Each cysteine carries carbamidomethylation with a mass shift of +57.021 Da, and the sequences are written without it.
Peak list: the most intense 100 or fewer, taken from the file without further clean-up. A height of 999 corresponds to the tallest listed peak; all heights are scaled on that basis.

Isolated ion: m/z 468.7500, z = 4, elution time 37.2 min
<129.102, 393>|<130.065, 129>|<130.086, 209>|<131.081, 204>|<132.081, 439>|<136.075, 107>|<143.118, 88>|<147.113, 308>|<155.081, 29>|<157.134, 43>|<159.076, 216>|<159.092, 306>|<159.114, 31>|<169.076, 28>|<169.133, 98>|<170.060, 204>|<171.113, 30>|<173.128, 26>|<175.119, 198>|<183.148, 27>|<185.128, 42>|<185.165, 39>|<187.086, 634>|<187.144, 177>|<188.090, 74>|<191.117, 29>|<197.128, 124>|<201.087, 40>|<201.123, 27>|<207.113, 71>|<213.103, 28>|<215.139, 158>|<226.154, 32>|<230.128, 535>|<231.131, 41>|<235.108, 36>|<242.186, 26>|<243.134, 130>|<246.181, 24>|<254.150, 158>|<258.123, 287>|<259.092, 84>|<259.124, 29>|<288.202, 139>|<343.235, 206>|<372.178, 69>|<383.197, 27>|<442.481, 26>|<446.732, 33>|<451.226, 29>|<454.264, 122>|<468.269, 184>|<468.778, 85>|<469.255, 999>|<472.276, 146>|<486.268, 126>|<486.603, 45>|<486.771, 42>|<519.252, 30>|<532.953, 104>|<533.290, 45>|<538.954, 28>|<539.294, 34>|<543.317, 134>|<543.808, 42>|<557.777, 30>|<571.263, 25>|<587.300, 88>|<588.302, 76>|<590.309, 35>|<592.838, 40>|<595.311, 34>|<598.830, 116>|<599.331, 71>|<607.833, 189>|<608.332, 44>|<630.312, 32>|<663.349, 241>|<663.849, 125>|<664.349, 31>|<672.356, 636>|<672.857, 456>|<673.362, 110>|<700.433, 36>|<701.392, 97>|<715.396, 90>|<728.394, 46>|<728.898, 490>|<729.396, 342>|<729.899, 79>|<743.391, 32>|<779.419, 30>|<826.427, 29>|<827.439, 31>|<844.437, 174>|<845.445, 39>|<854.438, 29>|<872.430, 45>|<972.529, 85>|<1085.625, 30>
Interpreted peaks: 129.102 (y1-H2O), 130.086 (y1-NH3), 131.081 (int. GT-CO), 147.113 (y1), 159.076 (int. GT), 159.092 (imm W), 169.133 (int. PV-CO), 187.144 (int. TI-CO), 197.128 (int. PV), 215.139 (int. TI), 230.128 (a2), 231.131 (a2 13C), 242.186 (int. LK), 243.134 (int. IE), 246.181 (y2), 258.123 (b2), 259.092 (int. EE), 259.124 (b2 13C), 343.235 (y3), 372.178 (int. IEE), 454.264 (y4-H2O), 472.276 (y4), 486.268 (y12³⁺), 486.603 (y12³⁺ 13C), 538.954 (y14³⁺), 539.294 (y14³⁺ 13C), 543.317 (y9²⁺), 587.300 (y5), 598.830 (y10-H2O²⁺), 599.331 (y10-H2O²⁺ 13C), 607.833 (y10²⁺), 608.332 (y10²⁺ 13C), 663.349 (y11-H2O²⁺), 663.849 (y11-H2O²⁺ 13C), 664.349 (y11-H2O²⁺ 13C2), 672.356 (y11²⁺), 672.857 (y11²⁺ 13C), 673.362 (y11²⁺ 13C2), 715.396 (y6), 728.898 (y12²⁺), 729.396 (y12²⁺ 13C), 729.899 (y12²⁺ 13C2), 779.419 (y13²⁺), 826.427 (y7-H2O), 844.437 (y7), 845.445 (y7 13C), 854.438 (b15-H2O²⁺), 972.529 (y8), 1085.625 (y9)
Match: AWGTIEELKEKDEPVK [0.99]
Mods: none
Elemental formula: C84H134N20O28
Cleavages seen: 14 of 15
Protein match: Small ribosomal subunit protein bS1 (rpsA, A0A9R0UBF5)
Location: 119-134
Species: Amycolatopsis mediterranei

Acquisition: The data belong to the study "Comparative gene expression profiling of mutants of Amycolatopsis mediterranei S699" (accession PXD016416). This sample is of Amycolatopsis mediterranei S699 origin. The enzyme used for digestion was trypsin. The instrument used was Q Exactive.